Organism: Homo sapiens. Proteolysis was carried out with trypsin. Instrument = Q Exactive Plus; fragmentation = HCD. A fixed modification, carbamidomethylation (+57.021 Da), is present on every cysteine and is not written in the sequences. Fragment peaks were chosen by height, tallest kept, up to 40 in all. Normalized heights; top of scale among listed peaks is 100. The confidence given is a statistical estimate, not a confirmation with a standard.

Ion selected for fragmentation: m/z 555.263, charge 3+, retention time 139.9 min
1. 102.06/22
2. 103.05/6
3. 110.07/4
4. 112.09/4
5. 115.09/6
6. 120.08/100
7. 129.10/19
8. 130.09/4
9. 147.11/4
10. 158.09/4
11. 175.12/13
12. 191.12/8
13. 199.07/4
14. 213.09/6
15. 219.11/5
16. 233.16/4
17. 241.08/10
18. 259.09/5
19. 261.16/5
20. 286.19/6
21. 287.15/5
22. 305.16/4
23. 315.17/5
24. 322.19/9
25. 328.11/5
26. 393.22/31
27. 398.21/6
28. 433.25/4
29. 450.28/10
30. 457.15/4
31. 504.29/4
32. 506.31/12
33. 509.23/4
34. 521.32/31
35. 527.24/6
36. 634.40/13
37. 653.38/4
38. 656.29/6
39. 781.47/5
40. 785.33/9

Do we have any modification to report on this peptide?
Yes. To report: phosphorylation on T4.

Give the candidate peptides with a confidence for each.
  KADT[Phospho]EEEFLAFRK | 0.99

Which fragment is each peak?
imm. E 102.06; imm. R-NH3 112.09; imm. F 120.08; y1-H2O+ 129.10; y1-NH3+ 130.09; y1+ 147.11; int AF-CO 191.12; int AF 219.11; int EE-H2O 241.08; int EE 259.09; y4++ 261.16; y2-NH3+ 286.19; b3+ 315.17; b4-H3PO4+ 398.21; y3-NH3+ 433.25; y3+ 450.28; y4-NH3+ 504.29; y4+ 521.32; b5-H3PO4+ 527.24; y5+ 634.40; b6-H3PO4+ 656.29; y6+ 781.47; b7-H3PO4+ 785.33